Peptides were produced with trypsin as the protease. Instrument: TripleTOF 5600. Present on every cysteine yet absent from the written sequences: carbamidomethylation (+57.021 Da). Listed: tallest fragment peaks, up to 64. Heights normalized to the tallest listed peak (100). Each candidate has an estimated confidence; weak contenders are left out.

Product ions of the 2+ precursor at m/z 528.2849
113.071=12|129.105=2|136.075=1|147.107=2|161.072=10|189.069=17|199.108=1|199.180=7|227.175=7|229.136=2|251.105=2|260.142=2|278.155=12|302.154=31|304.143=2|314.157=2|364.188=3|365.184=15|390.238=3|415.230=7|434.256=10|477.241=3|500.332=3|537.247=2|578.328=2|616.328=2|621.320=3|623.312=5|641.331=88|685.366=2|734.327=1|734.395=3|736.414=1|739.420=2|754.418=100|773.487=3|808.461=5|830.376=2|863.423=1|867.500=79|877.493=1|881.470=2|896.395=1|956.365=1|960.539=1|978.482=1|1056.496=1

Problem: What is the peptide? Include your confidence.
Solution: GMLLLYSMK
Match confidence: 0.99
Alternative assignments: none

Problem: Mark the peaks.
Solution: 754.418 (y6), 641.331 (y5), 867.500 (y7), 302.154 (b3), 189.069 (b2), 365.184 (y3), 278.155 (y2), 161.072 (a2), 434.256 (y7++), 415.230 (b4), 199.180 (int. LL-CO), 227.175 (int. LL), 623.312 (y5-H2O), 364.188 (int. LYS), 390.238 (int. LLY), 251.105 (int. YS), 260.142 (y2-H2O), 736.414 (y6-H2O), 136.075 (immonium Y)